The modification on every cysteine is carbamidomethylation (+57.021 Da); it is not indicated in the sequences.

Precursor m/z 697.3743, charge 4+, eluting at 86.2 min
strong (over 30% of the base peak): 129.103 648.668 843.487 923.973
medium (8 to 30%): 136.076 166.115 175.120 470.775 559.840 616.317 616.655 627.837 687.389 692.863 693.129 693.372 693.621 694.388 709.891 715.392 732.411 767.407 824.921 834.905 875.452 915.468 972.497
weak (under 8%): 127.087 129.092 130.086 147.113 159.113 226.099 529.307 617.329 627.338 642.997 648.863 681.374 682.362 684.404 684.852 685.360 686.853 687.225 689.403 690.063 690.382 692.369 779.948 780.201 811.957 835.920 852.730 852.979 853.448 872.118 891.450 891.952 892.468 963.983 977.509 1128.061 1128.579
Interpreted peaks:
ion	m/z
y1 +R	175.120
y2++ +R	166.115
y9++	559.840
y13++	709.891
y14++ +D	767.407
y15++ +D	824.921
y16++ +T	875.452
y17++ +P	923.973
y17+++	616.317
y18++ +P	972.497
y18+++	648.668
b5	529.307
b6 +W	715.392
b7 +K	843.487
b8++ +P	470.775
b11++ +PTD	627.338
b12++ +D	684.852
b16++	834.905
b17++ +L	891.450
y18-NH3++	963.983
a2	159.113
immonium Y	136.076
y17+++ isotope	616.655
b11++ isotope	627.837
b17++ isotope	891.952
Potential peptides:
#1 SVRVSWKPPTDDGGADLLGYIVERR - 0.99
Modifications: none
Chemical formula: C123H196N36O38
Calculated mass: 2785.4511 Da
Error: +6.1 ppm
Cleavages seen: 12 of 24
Source protein: Titin (TTN, A0ABM5EUM0)
Residues: 32319-32343
Protein's organism: Pogona vitticeps

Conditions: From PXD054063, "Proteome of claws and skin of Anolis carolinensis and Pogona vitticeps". The study's record names Anolis carolinensis and Pogona vitticeps. Tissue lysed in urea/thiourea/CHAPSO/DTT at 70 °C, homogenized, reduced, alkylated, SP3 bead cleanup, trypsin/LysC digestion, SPE; nano-LC Ultimate 3000 with Orbitrap Exploris 480 and FAIMS. Recorded for this sample: material: back skin. The proteins were cleaved with trypsin. Which instrument and fragmentation? Orbitrap Exploris 480 and HCD.